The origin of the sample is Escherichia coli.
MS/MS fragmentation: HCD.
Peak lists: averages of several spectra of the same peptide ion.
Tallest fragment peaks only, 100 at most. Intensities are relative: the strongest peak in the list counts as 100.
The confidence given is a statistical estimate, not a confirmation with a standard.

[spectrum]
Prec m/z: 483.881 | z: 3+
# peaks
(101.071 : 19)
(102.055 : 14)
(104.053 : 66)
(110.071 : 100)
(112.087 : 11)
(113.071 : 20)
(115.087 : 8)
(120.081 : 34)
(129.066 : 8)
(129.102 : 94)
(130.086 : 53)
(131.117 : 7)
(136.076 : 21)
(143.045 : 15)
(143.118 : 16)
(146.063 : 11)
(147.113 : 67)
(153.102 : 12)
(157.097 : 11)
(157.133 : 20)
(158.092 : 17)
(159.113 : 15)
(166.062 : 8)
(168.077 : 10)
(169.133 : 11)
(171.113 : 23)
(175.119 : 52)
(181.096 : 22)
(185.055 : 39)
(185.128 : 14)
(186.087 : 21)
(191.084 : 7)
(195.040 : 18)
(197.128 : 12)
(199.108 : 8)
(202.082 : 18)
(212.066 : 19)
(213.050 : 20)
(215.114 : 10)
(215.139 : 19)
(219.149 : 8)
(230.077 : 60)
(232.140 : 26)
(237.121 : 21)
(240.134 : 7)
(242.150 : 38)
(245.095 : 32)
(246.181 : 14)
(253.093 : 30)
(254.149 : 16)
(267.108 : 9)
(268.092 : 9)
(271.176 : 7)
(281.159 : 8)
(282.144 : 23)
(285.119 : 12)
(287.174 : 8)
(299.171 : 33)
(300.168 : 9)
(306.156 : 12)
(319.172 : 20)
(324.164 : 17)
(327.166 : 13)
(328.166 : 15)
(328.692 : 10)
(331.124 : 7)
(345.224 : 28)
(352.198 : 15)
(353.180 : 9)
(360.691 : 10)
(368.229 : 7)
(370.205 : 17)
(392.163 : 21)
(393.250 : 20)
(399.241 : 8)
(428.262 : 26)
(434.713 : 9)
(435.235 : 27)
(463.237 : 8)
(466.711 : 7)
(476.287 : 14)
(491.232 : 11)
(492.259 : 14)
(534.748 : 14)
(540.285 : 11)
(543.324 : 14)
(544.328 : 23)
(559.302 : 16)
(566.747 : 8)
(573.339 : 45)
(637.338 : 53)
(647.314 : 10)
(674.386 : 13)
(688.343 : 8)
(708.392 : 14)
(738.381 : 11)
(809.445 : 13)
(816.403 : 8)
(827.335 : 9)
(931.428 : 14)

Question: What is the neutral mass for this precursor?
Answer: Applying (m/z − 1.00728) × 3 yields 1448.621 Da.

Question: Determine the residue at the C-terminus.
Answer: Arginine [R].

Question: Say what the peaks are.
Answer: 110.07 [H immonium], 104.05 [M immonium], 175.12 [y1], 345.22 [y3], 428.26 [y4-CH4SO], 232.14 [y2], 101.07 [Q immonium], 158.09 [y1-NH3], 559.30 [y5-CH4SO], 931.43 [y8-CH4SO], 534.75 [y9-CH4SO++], 102.06 [E immonium], 492.26 [y4], 112.09 [R-NH3 immonium], 215.11 [y2-NH3], 827.34 [b7], 816.40 [y7-CH4SO], 566.75 [y9++], 688.34 [y6-CH4SO], 191.08 [a2]

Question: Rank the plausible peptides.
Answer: MSVHDQEMM[+15.9949]IGR
P(correct): 90%
Not ruled out: MSVHDQEM[+15.9949]MIGR (confidence 10%)
Positional isomers that this scan does not fully resolve.

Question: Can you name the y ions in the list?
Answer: y1, y2, y3, y4 and y9.

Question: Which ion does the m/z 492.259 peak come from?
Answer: You are looking at y4 at m/z 492.259, which corresponds to the last 4 residues (MIGR), charge 1+.

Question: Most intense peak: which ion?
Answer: Peak m/z 110.071 -> H immonium: the immonium ion of histidine.

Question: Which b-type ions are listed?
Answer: b7.